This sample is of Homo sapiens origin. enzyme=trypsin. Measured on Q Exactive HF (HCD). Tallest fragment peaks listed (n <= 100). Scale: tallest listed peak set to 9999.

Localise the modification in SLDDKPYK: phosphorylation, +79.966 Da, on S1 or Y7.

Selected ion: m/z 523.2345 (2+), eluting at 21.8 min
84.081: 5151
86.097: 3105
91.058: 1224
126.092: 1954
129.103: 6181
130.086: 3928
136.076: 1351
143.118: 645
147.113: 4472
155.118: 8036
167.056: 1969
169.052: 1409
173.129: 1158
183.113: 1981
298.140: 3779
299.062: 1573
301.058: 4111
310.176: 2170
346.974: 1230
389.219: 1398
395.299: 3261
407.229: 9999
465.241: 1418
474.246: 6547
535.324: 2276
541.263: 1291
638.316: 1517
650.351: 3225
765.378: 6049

The modification resides on S1; written in full, S(+79.97)LDDKPYK. With the modification on S1 there is a fit to y3 at 407.229, y5 at 650.351 and y6 at 765.378; with it on Y7 there is not.

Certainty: 0.99
Ion assignments:
- 84.08: immonium K-NH3
- 86.10: immonium L/I
- 129.10: y1-H2O
- 130.09: y1-NH3
- 136.08: immonium Y
- 147.11: y1
- 183.11: b2-H3PO4
- 298.14: b3-H3PO4
- 310.18: y2
- 389.22: y3-H2O
- 407.23: y3
- 474.25: prec-H3PO4(2+)
- 535.32: y4
- 541.26: b5-H3PO4
- 638.32: b6-H3PO4
- 650.35: y5
- 765.38: y6